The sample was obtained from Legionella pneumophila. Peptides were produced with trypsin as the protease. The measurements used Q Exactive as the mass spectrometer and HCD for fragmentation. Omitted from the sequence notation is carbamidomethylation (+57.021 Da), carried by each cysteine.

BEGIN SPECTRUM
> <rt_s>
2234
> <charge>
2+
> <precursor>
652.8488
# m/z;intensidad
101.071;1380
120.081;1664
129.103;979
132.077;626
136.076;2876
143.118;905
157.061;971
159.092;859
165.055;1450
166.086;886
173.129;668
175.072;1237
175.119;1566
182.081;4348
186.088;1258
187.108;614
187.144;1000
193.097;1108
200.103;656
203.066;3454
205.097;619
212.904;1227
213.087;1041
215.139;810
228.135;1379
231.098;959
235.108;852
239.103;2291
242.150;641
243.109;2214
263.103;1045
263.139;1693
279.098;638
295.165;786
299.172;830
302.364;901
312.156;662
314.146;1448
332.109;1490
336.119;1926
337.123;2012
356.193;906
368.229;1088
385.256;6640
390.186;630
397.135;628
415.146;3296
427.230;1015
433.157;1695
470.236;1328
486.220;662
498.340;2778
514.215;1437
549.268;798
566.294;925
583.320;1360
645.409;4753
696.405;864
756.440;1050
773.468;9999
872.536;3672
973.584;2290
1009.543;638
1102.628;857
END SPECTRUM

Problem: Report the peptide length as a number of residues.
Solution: Residues: 11.

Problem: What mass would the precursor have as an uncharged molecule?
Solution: Using (m/z − 1.00728) × 2, the mass is 1303.683 Da.

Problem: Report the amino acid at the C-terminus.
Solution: Arginine (R)

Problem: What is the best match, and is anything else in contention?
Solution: SDETVQFLPLR
ID confidence: 99%
Could also be: none in contention

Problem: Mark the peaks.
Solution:
mz,ion
101.071,Imm-Q
120.081,Imm-F
175.072,a2
175.119,y1
203.066,b2
213.087,int(ET-H2O)
228.135,int(VQ)
231.098,int(ET)
332.109,b3
368.229,y3-NH3
385.256,y3
415.146,b4-H2O
433.157,b4
498.340,y4
514.215,b5-H2O
645.409,y5
756.440,y6-NH3
773.468,y6
872.536,y7
973.584,y8
1102.628,y9

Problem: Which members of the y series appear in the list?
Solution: y1, y3, y4, y5, y6, y7, y8 and y9.